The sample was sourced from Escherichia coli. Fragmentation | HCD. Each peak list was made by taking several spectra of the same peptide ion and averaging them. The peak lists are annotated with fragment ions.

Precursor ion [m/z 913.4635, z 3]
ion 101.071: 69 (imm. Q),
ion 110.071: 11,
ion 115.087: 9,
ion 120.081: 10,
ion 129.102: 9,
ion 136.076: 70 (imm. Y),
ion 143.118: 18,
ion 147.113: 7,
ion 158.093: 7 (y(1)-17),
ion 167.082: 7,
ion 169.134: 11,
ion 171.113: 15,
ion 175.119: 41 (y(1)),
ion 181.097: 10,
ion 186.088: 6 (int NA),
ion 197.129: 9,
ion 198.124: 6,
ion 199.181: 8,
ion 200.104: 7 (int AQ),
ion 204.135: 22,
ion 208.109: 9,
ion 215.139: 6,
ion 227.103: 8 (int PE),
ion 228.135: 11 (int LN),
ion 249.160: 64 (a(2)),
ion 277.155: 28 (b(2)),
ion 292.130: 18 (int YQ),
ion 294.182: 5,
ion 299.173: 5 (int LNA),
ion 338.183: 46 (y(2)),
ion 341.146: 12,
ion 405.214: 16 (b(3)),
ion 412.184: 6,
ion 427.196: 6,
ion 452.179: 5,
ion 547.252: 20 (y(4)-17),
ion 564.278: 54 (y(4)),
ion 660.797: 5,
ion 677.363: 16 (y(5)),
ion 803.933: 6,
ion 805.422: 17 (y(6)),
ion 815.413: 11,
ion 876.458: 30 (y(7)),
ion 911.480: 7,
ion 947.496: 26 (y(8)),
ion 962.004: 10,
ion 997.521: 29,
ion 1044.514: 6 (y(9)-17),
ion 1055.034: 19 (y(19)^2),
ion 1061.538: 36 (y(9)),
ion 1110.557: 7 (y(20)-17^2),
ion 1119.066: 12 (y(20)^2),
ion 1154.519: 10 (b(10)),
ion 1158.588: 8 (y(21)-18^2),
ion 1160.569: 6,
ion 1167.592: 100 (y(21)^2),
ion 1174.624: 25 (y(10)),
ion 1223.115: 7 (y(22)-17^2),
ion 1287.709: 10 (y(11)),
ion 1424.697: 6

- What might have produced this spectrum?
  LYQPQDATTNPSLILNAAQIPEYR + a sodium ion in place of a proton (+21.982 Da) (site open) - secure, 99%

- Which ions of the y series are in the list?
  y1, y2, y4, y5, y6, y7, y8, y9, y10, y11, y19, y20 and y21.